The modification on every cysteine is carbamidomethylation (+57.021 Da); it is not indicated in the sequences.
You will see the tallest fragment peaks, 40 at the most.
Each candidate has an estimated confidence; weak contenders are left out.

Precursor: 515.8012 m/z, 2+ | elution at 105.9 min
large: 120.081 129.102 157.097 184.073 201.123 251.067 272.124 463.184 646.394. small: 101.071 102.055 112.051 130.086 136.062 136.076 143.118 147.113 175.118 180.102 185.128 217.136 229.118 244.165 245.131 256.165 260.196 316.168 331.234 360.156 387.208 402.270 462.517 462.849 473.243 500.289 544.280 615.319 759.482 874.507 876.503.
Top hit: GVDIMLAALK
Probability correct: 0.99
Modifications: none | Calculated monoisotopic mass: 1029.5893 Da | Matched intensity: 67% | Bonds covered: 7 of 9 | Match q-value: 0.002 | Protein match: Starch synthase, chloroplastic/amyloplastic (D9Q98_001920, A0A9D4TWM7) | Protein positions: 408-417 | Taxon: Chlorella vulgaris
Labelled peaks: 129.102 [a(2)], 130.086 [y(1)-NH3], 147.113 [y(1)], 157.097 [b(2)], 185.128 [int. LA], 201.123 [int. DI-CO], 217.136 [int. IM-CO], 229.118 [int. DI], 245.131 [int. IM], 256.165 [int. LAA], 260.196 [y(2)], 272.124 [b(3)], 316.168 [int. MLA], 331.234 [y(3)], 360.156 [int. DIM], 387.208 [int. MLAA], 402.270 [y(4)], 473.243 [int. DIML], 646.394 [y(6)], 759.482 [y(7)], 874.507 [y(8)]

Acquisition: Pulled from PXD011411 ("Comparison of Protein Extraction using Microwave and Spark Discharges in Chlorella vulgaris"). Material from Chlorella vulgaris was analysed. The sample: material: whole cells; treatment: spark discharge; extract: pellet; time: directly processed. Protease used: trypsin. Instrument used: Q Exactive. Fragmentation used: HCD.